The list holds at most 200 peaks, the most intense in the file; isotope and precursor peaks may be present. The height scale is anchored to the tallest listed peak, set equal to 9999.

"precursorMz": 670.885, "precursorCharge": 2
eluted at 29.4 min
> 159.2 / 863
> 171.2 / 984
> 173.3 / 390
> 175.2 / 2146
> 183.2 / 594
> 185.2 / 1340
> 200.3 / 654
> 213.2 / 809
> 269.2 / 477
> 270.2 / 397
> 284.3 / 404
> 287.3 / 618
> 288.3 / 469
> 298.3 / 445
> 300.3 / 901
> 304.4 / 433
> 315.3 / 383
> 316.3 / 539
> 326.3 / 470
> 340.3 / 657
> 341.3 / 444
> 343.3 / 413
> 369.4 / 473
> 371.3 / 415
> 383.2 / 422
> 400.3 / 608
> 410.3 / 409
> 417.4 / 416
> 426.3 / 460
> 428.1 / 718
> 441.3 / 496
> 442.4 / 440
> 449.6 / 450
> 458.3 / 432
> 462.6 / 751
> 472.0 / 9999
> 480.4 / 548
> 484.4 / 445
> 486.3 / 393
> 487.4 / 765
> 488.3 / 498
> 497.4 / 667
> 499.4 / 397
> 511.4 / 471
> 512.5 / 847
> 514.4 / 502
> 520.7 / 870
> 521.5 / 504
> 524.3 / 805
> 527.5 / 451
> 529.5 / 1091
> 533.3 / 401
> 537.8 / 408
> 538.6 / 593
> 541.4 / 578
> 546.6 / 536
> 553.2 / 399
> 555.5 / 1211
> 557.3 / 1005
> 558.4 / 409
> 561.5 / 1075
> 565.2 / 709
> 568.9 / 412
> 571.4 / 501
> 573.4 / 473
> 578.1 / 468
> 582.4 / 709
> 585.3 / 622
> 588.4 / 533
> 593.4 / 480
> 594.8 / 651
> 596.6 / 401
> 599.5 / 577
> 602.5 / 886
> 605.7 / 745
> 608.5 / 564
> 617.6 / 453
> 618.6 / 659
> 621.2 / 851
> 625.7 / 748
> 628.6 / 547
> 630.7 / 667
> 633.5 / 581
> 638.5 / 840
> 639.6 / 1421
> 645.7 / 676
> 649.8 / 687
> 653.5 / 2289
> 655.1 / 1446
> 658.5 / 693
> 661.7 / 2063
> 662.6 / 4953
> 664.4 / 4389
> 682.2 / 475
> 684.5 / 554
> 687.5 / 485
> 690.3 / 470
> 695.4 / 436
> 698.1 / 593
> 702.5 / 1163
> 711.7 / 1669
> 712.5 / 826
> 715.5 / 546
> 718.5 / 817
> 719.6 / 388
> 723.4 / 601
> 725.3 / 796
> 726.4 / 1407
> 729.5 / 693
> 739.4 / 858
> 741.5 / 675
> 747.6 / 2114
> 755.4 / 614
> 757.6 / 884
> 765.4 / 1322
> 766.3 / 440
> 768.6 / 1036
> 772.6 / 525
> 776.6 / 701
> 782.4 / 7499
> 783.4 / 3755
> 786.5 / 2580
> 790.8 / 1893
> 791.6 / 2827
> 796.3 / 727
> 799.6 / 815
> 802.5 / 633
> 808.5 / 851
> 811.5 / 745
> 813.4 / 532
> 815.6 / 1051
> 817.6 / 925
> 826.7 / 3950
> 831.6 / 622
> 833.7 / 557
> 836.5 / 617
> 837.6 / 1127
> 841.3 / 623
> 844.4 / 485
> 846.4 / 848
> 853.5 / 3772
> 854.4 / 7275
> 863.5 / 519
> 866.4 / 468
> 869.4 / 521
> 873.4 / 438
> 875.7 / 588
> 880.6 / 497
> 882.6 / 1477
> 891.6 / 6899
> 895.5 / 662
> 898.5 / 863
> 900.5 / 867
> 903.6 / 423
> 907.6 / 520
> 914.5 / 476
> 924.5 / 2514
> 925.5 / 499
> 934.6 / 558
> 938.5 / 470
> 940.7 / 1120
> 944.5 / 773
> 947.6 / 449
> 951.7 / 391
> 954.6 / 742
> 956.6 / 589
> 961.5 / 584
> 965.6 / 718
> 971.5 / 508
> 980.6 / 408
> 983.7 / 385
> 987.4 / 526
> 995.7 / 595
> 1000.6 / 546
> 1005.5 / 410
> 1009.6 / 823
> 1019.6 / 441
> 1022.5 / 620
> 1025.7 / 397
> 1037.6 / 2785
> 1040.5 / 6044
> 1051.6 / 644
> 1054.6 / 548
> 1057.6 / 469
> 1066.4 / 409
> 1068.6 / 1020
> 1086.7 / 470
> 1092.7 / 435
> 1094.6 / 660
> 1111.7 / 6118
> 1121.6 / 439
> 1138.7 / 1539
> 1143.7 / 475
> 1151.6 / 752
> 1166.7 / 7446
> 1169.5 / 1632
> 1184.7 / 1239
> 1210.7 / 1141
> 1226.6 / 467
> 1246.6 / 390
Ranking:
1. IVADRLANALER (prob. 99%)
PTMs: none | Chemical formula: C57H101N19O18 | Calculated mass: 1339.7572 Da | Cleavages seen: 9 of 11 | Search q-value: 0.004 | Observed mass: 1339.755 Da
Explained peaks: y1+ = 175.2; a2+ = 185.2; b2+ = 213.2; b3+ = 284.3; a4+ = 371.3; y8++ = 472.0; y9++ = 529.5; b5+ = 555.5; y5-NH3+ = 585.3; y5+ = 602.5; b7+ = 739.4; y7+ = 786.5; b8-NH3+ = 836.5; b8+ = 853.5; b9-NH3+ = 907.6; b9+ = 924.5; b10-H2O+ = 1019.6; b10+ = 1037.6; y9-NH3+ = 1040.5; y9+ = 1057.6; y10-NH3+ = 1111.7; a11+ = 1138.7; b11+ = 1166.7

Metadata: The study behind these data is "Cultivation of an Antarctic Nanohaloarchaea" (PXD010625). Conditions of this sample: run type: fraction series; organism: Candidatus Nanohaloarchaeum antarcticus with Halorubrum lacusprofundi (enrichment co-culture); material: cells (whole cell protein extract); extract: SDS-PAGE gel slice, in-gel trypsin digest; fraction: gel slice below 52 kDa. The sample was digested using trypsin. The measurements were made on Orbitrap Fusion Lumos. Fragments were measured at unit resolution, so match them within 0.5 m/z.